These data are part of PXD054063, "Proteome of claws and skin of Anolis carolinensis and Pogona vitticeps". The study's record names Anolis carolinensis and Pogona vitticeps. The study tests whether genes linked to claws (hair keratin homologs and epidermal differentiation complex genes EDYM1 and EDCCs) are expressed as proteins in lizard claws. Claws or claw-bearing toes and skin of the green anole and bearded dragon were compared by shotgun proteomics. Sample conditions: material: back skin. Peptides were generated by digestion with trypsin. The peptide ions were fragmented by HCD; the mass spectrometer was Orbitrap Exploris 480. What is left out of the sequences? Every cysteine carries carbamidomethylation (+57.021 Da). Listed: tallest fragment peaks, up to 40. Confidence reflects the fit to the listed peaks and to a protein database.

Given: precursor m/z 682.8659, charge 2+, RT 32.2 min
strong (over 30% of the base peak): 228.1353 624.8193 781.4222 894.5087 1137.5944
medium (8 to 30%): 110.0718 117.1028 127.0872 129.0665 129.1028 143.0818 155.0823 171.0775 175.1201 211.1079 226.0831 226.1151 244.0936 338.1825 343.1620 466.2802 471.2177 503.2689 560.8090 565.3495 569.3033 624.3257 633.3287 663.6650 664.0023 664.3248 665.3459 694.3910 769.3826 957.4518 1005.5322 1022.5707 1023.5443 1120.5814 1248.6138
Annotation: 175.12 y1 +R; 338.18 y2 +Y; 466.28 y3 +K; 565.35 y4 +V; 694.39 y5 +E; 781.42 y6 +S; 894.51 y7 +L; 1022.57 y8 +Q; 1137.59 y9 +D; 569.30 y9 2+; 633.33 y10 2+ +Q; 228.14 b2 +VQ; 343.16 b3 +D; 471.22 b4 +Q; 1005.53 y8-NH3; 503.27 y8-NH3 2+; 1120.58 y9-NH3; 1248.61 y10-NH3; 624.33 y10-H2O 2+; 624.82 y10-NH3 2+; 211.11 b2-NH3; 244.09 int QD
Match: VQDQLSEVKYR - 99%
Mods: none
Chemical formula: C59H97N17O20
Monoisotopic mass: 1363.7096 Da
Error: +5.6 ppm
Intensity explained: 67%
Bonds covered: 10 of 10
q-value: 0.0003
Measured neutral mass: 1363.717 Da
Order taken from the database: none